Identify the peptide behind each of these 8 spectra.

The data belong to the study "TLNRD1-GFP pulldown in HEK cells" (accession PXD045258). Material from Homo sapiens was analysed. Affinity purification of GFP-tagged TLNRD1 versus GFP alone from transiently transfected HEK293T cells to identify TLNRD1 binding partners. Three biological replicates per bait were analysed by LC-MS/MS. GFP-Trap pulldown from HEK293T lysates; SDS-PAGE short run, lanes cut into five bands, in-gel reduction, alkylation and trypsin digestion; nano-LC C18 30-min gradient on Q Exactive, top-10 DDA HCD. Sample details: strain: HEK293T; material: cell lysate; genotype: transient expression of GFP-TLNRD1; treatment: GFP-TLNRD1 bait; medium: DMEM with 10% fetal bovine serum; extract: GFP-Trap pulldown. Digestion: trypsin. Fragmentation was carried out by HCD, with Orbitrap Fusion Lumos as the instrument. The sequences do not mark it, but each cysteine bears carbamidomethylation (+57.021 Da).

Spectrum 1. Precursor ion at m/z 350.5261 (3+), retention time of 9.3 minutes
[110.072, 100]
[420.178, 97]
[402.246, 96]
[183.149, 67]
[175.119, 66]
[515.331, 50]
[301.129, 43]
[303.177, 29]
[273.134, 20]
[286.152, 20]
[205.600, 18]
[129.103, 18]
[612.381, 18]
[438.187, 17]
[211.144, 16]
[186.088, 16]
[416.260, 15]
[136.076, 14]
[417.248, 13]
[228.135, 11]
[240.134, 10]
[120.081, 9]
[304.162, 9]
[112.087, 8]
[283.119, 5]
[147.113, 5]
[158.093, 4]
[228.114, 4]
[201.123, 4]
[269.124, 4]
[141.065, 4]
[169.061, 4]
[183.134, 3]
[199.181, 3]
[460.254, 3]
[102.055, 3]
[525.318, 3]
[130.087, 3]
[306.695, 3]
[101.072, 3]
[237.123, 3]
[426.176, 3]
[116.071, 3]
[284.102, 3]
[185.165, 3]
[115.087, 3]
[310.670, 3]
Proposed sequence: HYHPIVQR
Confidence: 99%
PTMs: none
Error: -0.2 ppm
Marked peaks:
* 175.119 = y1
* 303.177 = y2
* 402.246 = y3
* 515.331 = y4
* 612.381 = y5
* 306.695 = y5++
* 301.129 = b2
* 438.187 = b3
* 158.093 = y1-NH3
* 286.152 = y2-NH3
* 283.119 = b2-H2O
* 420.178 = b3-H2O
* 273.134 = a2
* 183.149 = int(PI-CO)
* 211.144 = int(PI)
* 228.135 = int(VQ)
* 101.072 = immonium Q
* 110.072 = immonium H
* 112.087 = immonium R-NH3
* 136.076 = immonium Y

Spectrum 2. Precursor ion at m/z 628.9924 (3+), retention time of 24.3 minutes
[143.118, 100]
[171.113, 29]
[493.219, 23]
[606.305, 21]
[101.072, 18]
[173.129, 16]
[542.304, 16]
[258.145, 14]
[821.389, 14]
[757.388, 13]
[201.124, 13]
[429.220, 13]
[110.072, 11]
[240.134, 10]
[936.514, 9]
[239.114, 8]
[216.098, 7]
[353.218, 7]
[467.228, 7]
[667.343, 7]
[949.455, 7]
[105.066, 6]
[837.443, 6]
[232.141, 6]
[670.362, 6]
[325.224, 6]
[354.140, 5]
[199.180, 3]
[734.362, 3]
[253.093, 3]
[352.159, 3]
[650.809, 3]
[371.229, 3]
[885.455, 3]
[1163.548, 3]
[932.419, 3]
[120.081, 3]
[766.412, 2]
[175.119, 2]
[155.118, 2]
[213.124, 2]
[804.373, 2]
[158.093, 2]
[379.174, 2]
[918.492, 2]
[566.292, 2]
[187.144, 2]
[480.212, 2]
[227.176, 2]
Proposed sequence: GLSILTHDVQSQLNM(ox)GR
Confidence: 99%
PTMs: oxidation on M15
Error: +1.6 ppm
Marked peaks:
* 175.119 = y1
* 232.141 = y2
* 379.174 = y3
* 493.219 = y4
* 606.305 = y5
* 734.362 = y6
* 821.389 = y7
* 949.455 = y8
* 1163.548 = y10
* 650.809 = y11++
* 171.113 = b2
* 258.145 = b3
* 371.229 = b4
* 837.443 = b8
* 936.514 = b9
* 158.093 = y1-NH3
* 429.220 = y4-CH4SO
* 542.304 = y5-CH4SO
* 670.362 = y6-CH4SO
* 804.373 = y7-NH3
* 885.455 = y8-CH4SO
* 932.419 = y8-NH3
* 240.134 = b3-H2O
* 353.218 = b4-H2O
* 143.118 = a2
* 173.129 = int(LS-CO)
* 199.180 = int(IL-CO)
* 201.124 = int(LS)
* 216.098 = int(QS)
* 227.176 = int(IL)
* 239.114 = int(TH)
* 253.093 = int(HD)
* 352.159 = int(HDV)
* 354.140 = int(THD)
* 467.228 = int(LTHD)
* 101.072 = immonium Q
* 110.072 = immonium H

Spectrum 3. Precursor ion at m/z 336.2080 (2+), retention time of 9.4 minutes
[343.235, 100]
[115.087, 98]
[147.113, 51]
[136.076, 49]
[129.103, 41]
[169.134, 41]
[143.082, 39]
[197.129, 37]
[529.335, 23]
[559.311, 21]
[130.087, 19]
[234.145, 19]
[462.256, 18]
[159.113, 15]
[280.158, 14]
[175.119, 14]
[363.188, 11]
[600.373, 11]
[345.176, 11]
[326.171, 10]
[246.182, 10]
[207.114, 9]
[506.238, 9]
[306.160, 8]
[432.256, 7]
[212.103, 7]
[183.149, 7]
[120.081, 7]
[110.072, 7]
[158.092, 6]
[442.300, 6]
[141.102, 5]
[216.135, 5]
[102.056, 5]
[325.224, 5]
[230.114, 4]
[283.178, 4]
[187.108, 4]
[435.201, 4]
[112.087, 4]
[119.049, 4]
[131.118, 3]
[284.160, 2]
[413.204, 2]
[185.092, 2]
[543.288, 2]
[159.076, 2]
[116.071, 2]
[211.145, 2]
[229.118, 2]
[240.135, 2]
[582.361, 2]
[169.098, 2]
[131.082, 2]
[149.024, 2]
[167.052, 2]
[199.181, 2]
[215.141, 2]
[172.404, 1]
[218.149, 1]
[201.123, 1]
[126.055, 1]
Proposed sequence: AASVPVK
Confidence: 99%
PTMs: none
Error: +0.1 ppm
Marked peaks:
* 147.113 = y1
* 246.182 = y2
* 343.235 = y3
* 442.300 = y4
* 529.335 = y5
* 600.373 = y6
* 143.082 = b2
* 230.114 = b3
* 129.103 = y1-H2O
* 130.087 = y1-NH3
* 325.224 = y3-H2O
* 582.361 = y6-H2O
* 212.103 = b3-H2O
* 115.087 = a2
* 131.082 = int(AS-CO)
* 159.076 = int(AS)
* 159.113 = int(SV-CO)
* 169.098 = int(SV-H2O)
* 169.134 = int(VP-CO)
* 187.108 = int(SV)
* 197.129 = int(VP)
* 284.160 = int(SVP)

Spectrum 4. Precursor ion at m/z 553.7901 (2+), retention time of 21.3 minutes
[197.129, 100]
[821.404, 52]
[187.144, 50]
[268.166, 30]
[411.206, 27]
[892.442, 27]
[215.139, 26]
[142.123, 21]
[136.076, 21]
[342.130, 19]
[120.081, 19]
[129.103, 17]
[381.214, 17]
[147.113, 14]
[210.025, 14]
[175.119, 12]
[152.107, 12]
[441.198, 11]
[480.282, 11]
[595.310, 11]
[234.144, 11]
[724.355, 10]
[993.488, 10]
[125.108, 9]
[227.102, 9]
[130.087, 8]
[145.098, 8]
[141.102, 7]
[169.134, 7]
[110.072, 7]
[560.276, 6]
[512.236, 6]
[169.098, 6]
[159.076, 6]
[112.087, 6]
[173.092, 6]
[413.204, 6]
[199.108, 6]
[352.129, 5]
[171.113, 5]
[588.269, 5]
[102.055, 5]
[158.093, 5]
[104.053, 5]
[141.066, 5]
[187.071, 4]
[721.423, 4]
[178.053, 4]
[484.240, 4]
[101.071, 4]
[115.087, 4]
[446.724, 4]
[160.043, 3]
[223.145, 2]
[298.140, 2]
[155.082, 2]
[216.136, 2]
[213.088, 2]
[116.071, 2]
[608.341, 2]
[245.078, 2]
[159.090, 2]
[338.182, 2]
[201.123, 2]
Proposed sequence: LTAPEDVFSK
Confidence: 99%
PTMs: none
Error: +0.1 ppm
Marked peaks:
* 147.113 = y1
* 234.144 = y2
* 381.214 = y3
* 480.282 = y4
* 595.310 = y5
* 724.355 = y6
* 821.404 = y7
* 411.206 = y7++
* 892.442 = y8
* 446.724 = y8++
* 993.488 = y9
* 215.139 = b2
* 129.103 = y1-H2O
* 130.087 = y1-NH3
* 216.136 = y2-H2O
* 197.129 = b2-H2O
* 268.166 = b3-H2O
* 187.144 = a2
* 141.102 = int(AP-CO)
* 145.098 = int(TA-CO)
* 155.082 = int(TA-H2O)
* 169.098 = int(AP)
* 173.092 = int(TA)
* 199.108 = int(PE-CO)
* 227.102 = int(PE)
* 245.078 = int(ED)
* 298.140 = int(APE)
* 342.130 = int(PED)
* 441.198 = int(PEDV)
* 588.269 = int(PEDVF)
* 102.055 = immonium E
* 120.081 = immonium F

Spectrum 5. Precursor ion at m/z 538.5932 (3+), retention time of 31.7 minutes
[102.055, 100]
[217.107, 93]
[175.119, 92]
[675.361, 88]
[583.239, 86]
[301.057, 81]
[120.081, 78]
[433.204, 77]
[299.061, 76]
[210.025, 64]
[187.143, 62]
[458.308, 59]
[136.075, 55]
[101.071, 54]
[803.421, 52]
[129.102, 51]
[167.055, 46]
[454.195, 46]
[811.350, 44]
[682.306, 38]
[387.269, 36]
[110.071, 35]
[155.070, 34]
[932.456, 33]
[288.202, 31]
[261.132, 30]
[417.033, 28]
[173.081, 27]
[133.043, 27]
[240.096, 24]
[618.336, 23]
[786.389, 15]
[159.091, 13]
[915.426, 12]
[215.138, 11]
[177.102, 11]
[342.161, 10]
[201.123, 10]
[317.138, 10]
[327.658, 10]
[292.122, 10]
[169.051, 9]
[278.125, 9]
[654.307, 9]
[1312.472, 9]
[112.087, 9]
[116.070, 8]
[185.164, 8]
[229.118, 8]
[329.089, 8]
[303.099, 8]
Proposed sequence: CRHEVEQGCAVLR
Confidence: 99%
PTMs: only the fixed ones
Error: +1.0 ppm
Marked peaks:
* 175.119 = y1
* 288.202 = y2
* 387.269 = y3
* 458.308 = y4
* 618.336 = y5
* 675.361 = y6
* 803.421 = y7
* 932.456 = y8
* 317.138 = b2
* 454.195 = b3
* 583.239 = b4
* 292.122 = b4++
* 682.306 = b5
* 811.350 = b6
* 786.389 = y7-NH3
* 915.426 = y8-NH3
* 133.043 = a1
* 654.307 = a5
* 101.071 = immonium Q
* 102.055 = immonium E
* 110.071 = immonium H
* 112.087 = immonium R-NH3

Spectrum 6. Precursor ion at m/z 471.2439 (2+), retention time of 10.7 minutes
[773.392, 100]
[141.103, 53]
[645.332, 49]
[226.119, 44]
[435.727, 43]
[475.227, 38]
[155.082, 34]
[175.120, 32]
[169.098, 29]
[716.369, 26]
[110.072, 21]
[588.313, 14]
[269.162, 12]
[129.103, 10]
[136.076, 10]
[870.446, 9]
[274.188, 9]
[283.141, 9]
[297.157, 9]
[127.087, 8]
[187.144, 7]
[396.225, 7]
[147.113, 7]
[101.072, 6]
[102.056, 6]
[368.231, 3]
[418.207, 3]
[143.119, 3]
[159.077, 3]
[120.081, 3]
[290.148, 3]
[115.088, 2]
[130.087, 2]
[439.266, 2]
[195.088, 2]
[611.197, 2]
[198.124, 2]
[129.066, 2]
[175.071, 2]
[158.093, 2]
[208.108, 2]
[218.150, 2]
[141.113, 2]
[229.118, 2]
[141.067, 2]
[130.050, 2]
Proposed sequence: APGAGLGQDR
Confidence: 99%
PTMs: none
Error: +0.6 ppm
Marked peaks:
* 175.120 = y1
* 290.148 = y2
* 418.207 = y3
* 475.227 = y4
* 588.313 = y5
* 645.332 = y6
* 716.369 = y7
* 773.392 = y8
* 870.446 = y9
* 435.727 = y9++
* 169.098 = b2
* 226.119 = b3
* 297.157 = b4
* 158.093 = y1-NH3
* 208.108 = b3-H2O
* 141.103 = a2
* 198.124 = a3
* 269.162 = a4
* 127.087 = int(PG-CO)
* 129.066 = int(GA)
* 155.082 = int(PG)
* 283.141 = int(PGAG)
* 396.225 = int(PGAGL)
* 101.072 = immonium Q

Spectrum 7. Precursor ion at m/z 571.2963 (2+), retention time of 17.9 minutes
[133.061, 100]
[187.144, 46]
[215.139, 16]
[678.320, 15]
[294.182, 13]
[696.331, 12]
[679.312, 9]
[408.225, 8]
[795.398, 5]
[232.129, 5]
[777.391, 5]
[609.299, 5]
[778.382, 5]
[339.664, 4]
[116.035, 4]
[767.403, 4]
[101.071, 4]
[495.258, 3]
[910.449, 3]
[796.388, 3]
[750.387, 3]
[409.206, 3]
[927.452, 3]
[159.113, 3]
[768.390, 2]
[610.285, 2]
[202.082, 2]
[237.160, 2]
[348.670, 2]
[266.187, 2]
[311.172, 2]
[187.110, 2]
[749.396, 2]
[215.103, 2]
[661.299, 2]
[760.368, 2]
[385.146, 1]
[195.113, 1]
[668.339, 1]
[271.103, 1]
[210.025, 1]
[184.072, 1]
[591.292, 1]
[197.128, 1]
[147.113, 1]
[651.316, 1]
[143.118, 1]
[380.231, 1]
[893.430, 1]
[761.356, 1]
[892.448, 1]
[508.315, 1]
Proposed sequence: TLPPVNSNSVN
Confidence: 90%
PTMs: none
Error: +0.5 ppm
Marked peaks:
* 133.061 = y1
* 232.129 = y2
* 927.452 = y9
* 215.139 = b2
* 508.315 = b5
* 116.035 = y1-NH3
* 215.103 = y2-NH3
* 197.128 = b2-H2O
* 294.182 = b3-H2O
* 892.448 = b9-H2O
* 893.430 = b9-NH3
* 187.144 = a2
* 159.113 = int(SV-CO)
* 184.072 = int(NS-H2O)
* 187.110 = int(SV)
* 195.113 = int(PP)
* 202.082 = int(NS)
* 311.172 = int(PVN)
* 408.225 = int(PPVN)
* 495.258 = int(PPVNS)
* 609.299 = int(PPVNSN)

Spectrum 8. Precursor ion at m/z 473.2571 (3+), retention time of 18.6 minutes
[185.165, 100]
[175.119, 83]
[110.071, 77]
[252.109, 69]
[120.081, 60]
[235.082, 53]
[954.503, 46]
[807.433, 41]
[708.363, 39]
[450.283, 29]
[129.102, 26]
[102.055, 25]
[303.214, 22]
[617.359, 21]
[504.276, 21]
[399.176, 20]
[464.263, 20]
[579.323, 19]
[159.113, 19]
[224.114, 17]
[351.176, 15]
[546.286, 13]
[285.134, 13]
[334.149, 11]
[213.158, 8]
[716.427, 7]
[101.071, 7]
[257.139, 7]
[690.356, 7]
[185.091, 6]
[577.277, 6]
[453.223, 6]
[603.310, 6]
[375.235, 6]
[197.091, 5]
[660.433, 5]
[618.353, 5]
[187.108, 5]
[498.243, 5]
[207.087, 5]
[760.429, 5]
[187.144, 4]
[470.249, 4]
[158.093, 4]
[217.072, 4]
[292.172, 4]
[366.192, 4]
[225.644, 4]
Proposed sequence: LVNHFVEEFKR
Confidence: 99%
PTMs: none
Error: -1.3 ppm
Marked peaks:
* 175.119 = y1
* 303.214 = y2
* 450.283 = y3
* 225.644 = y3++
* 579.323 = y4
* 708.363 = y5
* 807.433 = y6
* 954.503 = y7
* 546.286 = y8++
* 603.310 = y9++
* 213.158 = b2
* 464.263 = b4
* 158.093 = y1-NH3
* 690.356 = y5-H2O
* 185.165 = a2
* 224.114 = int(NH-CO)
* 252.109 = int(NH)
* 257.139 = int(HF-CO)
* 285.134 = int(HF)
* 351.176 = int(VNH)
* 399.176 = int(NHF)
* 498.243 = int(VNHF)
* 102.055 = immonium E
* 110.071 = immonium H
* 120.081 = immonium F